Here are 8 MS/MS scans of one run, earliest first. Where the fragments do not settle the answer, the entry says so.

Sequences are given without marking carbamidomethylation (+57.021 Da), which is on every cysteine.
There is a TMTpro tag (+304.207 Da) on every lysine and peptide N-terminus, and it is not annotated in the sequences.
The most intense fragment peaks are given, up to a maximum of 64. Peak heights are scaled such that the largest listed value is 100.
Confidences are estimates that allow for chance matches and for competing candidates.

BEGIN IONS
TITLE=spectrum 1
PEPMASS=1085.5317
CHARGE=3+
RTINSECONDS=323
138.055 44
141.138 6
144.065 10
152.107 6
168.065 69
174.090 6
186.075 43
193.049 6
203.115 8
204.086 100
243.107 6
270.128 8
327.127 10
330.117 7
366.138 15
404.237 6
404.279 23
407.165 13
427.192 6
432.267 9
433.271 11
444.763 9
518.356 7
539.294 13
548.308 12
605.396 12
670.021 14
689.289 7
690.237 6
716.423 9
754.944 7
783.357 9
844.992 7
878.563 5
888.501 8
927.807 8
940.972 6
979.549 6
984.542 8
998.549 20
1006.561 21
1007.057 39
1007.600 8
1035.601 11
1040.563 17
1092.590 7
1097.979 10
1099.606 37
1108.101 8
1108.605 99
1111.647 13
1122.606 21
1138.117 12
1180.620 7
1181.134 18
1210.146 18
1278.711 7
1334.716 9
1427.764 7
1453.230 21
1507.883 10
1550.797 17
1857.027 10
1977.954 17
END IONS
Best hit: QIVENFSPNQTK, glycosylated (about 1241 Da of glycan, composition uncertain) (90%)
Peak assignments: 433.27 -> b1 | 888.50 -> b5 | 1122.61 -> b7 | 1108.61 -> y7-NH3 | 518.36 -> a2 | 138.06 -> HexNAc fragment | 144.07 -> HexNAc fragment | 168.07 -> HexNAc-2H2O | 186.08 -> HexNAc-H2O | 204.09 -> HexNAc | 366.14 -> HexHexNAc | 1007.06 -> Y0++ | 1210.15 -> Y2++ | 1453.23 -> Y5++ | 243.11 -> internal-NQ | 427.19 -> internal-SPNQ

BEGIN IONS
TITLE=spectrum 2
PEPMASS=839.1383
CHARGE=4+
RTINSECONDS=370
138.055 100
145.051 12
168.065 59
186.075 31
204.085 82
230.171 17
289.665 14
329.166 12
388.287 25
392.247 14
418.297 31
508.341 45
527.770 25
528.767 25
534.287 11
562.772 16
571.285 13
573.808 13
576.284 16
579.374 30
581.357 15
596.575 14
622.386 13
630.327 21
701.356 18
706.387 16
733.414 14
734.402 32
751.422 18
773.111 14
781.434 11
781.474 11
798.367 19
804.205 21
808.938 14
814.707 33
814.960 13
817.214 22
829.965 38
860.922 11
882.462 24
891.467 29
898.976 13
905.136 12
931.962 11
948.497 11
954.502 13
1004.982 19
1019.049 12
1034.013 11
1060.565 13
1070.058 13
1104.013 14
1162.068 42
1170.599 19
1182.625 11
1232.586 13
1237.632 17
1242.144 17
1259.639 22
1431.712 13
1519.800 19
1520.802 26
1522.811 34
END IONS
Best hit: unknown

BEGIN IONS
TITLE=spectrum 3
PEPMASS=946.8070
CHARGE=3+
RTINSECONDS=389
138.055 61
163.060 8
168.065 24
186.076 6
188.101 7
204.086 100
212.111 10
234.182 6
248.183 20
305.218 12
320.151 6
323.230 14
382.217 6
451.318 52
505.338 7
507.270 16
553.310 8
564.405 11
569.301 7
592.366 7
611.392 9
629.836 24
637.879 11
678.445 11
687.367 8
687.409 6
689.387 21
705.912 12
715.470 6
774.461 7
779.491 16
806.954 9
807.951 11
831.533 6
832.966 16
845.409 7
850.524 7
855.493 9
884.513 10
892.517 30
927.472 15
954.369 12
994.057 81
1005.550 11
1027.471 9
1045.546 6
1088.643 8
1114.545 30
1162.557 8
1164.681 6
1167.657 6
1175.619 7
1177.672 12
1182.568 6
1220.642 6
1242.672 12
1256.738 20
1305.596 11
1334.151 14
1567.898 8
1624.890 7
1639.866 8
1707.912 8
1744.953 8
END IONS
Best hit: DSLSIN(HexNAc2Hex4)ATNIK (90%)
Modifications: an N-glycan of composition HexNAc2Hex4 on N6; Calculated mass: 2837.4037 Da; Organism: Homo sapiens
Peak assignments: 451.32 -> y1 | 564.41 -> y2 | 678.45 -> y3 | 779.49 -> y4 | 850.52 -> y5 | 1164.68 -> y8 | 507.27 -> b2 | 1005.55 -> b7 | 1220.64 -> b9 | 592.37 -> a3 | 138.06 -> HexNAc fragment | 168.07 -> HexNAc-2H2O | 186.08 -> HexNAc-H2O | 204.09 -> HexNAc | 892.52 -> Y0++ | 994.06 -> Y1++

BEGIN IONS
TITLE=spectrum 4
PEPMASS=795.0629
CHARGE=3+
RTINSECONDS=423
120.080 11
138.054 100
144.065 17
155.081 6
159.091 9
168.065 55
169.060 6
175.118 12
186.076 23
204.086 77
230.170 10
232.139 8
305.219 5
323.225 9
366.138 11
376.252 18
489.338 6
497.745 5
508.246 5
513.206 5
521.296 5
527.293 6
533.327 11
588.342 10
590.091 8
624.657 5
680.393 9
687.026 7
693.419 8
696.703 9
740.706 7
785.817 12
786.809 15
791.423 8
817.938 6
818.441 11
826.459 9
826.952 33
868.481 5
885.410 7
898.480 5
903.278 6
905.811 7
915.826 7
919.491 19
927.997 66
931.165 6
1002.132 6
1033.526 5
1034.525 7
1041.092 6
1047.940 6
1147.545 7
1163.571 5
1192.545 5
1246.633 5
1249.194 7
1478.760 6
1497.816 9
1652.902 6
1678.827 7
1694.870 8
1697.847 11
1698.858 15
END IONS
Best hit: ALGFEN(HexNAc2Hex2)ATQALGR selected as M+1 (90%)
Modifications: an N-glycan of composition HexNAc2Hex2 on N6; Calculated mass: 2381.1658 Da; Organism: Homo sapiens
Peak assignments: 175.12 -> y1 | 232.14 -> y2 | 1163.57 -> y11 | 376.25 -> b1 | 489.34 -> b2 | 693.42 -> b4 | 527.29 -> y5-NH3 | 919.49 -> b6-NH3 | 138.05 -> HexNAc fragment | 144.07 -> HexNAc fragment | 168.07 -> HexNAc-2H2O | 186.08 -> HexNAc-H2O | 204.09 -> HexNAc | 366.14 -> HexHexNAc | 740.71 -> Y3+++ | 826.46 -> Y0++ | 928.00 -> Y1++ | 120.08 -> F immonium

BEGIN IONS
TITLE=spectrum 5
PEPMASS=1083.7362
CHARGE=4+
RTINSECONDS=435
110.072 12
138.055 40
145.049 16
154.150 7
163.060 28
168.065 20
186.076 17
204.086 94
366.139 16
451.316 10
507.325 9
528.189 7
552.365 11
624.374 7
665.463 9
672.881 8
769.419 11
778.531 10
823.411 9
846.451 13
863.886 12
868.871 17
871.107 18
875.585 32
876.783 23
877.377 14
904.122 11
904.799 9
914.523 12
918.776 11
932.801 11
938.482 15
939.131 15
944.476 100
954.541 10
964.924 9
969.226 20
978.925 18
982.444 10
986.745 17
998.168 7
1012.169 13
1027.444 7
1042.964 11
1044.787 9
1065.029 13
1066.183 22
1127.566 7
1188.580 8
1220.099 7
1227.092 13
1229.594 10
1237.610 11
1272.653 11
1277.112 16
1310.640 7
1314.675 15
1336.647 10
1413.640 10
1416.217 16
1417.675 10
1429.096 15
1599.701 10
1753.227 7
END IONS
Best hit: CNMIN(HexNAc2Hex8)GTDGDSFHPLITK selected as M+1 (90%)
Modifications: an N-glycan of composition HexNAc2Hex8 on N5; Calculated mass: 4329.9146 Da; Organism: Homo sapiens
Peak assignments: 451.32 -> y1 | 552.37 -> y2 | 778.53 -> y4 | 875.59 -> y5 | 846.45 -> y13++ | 823.41 -> b4 | 877.38 -> b13++ | 982.44 -> b15++ | 672.88 -> y9-NH3++ | 868.87 -> b13-NH3++ | 138.06 -> HexNAc fragment | 168.07 -> HexNAc-2H2O | 186.08 -> HexNAc-H2O | 204.09 -> HexNAc | 366.14 -> HexHexNAc | 528.19 -> Hex2HexNAc | 876.78 -> Y0+++ | 944.48 -> Y1+++ | 1012.17 -> Y2+++ | 1066.18 -> Y3+++ | 1314.68 -> Y0++ | 1416.22 -> Y1++ | 110.07 -> H immonium

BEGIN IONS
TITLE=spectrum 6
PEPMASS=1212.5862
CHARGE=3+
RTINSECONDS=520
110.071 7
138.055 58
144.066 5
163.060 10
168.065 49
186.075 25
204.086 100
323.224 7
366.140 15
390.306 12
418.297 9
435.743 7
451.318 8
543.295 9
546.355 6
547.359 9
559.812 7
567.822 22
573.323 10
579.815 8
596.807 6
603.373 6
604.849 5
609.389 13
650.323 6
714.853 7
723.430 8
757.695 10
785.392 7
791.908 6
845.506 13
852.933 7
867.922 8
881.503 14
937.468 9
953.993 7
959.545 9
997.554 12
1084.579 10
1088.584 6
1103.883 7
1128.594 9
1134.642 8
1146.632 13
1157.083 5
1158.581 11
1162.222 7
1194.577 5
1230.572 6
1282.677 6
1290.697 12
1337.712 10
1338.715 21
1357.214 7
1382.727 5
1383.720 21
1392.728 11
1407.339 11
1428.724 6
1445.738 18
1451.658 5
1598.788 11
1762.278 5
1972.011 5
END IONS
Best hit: no peptide assigned

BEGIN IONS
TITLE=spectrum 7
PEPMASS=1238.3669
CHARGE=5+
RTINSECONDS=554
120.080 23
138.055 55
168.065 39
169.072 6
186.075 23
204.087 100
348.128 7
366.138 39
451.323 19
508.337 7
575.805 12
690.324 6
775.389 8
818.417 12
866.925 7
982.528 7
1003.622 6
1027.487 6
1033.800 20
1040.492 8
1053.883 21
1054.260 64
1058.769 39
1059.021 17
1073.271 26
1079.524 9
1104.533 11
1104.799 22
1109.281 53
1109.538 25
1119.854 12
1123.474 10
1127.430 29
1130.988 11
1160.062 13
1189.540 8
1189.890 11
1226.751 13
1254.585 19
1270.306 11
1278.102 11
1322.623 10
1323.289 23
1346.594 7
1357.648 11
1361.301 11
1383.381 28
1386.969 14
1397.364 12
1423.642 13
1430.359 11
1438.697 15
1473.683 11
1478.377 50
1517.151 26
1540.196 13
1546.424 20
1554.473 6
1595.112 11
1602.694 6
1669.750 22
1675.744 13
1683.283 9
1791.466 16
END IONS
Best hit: unidentified

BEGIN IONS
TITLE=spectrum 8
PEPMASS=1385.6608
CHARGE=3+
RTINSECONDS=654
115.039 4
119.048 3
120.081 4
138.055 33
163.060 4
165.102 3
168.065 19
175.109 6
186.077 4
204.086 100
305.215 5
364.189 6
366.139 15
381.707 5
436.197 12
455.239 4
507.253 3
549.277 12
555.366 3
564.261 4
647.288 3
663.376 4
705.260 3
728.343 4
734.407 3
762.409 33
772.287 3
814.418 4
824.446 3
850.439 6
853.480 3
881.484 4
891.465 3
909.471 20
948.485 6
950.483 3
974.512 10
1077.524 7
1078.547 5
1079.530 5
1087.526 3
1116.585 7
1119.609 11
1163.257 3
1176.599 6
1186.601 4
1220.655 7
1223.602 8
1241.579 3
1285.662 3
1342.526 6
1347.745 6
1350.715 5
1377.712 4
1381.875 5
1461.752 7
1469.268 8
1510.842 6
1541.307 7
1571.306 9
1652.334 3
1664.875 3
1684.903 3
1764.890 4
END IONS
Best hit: unidentified

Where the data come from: The analysed material came from Homo sapiens. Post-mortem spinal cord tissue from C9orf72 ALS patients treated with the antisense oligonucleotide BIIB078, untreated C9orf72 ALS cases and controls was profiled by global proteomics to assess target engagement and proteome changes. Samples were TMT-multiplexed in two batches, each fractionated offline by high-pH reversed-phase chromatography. Experimental condition: run type: fraction series; material: spinal cord tissue; extract: high-pH reversed-phase peptide fraction; fraction: 86. Digestion of the proteins employed trypsin. The fragmentation method was HCD, and the measurements were made on Orbitrap Astral.